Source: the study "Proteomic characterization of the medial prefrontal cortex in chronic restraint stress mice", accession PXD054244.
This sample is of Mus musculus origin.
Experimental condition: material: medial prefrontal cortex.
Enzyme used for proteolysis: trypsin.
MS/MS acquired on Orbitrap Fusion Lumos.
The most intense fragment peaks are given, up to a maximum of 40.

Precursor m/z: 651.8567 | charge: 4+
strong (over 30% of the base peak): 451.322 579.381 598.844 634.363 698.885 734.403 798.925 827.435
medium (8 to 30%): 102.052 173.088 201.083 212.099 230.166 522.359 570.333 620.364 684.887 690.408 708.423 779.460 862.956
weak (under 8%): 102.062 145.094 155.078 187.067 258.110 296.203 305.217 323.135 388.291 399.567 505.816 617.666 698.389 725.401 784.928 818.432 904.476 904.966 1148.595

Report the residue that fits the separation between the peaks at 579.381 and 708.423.
The spacing comes out at 129.042. That corresponds to glutamate (E), residue mass 129.043.

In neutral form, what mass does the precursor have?
Using (m/z − 1.00728) × 4, the mass is 2603.398 Da.

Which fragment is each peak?
b8++ at 698.885 | y3+ at 579.381 | b7++ at 634.363 | b9++ at 734.403 | y1+ at 451.322 | b6++ at 598.844 | b11++ at 827.435 | b10++ at 798.925 | y4+ at 708.423 | y2+ at 522.359 | b5++ at 570.333 | y4-H2O+ at 690.408 | y5+ at 779.460 | b12++ at 862.956 | int. EGA at 258.110 | cleaved tag at 305.217 | b13-H2O++ at 904.476 | b4++ at 505.816 | b9-H2O++ at 725.401 | b13-NH3++ at 904.966 | b11-H2O++ at 818.432

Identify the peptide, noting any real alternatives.
[+304.2071]-K[+304.2071]ESGEGAEAEGATAEGAK[+304.2071]
Confidence: confident, 99%

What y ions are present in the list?
y1, y2, y3, y4 and y5.

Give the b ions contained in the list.
b4, b5, b6, b7, b8, b9, b10, b11 and b12.

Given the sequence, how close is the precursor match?
The computed m/z is 651.8538; the error is therefore +4.5 ppm.

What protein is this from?
Myristoylated alanine-rich C-kinase substrate (Marcks, P26645), residues 169 to 186.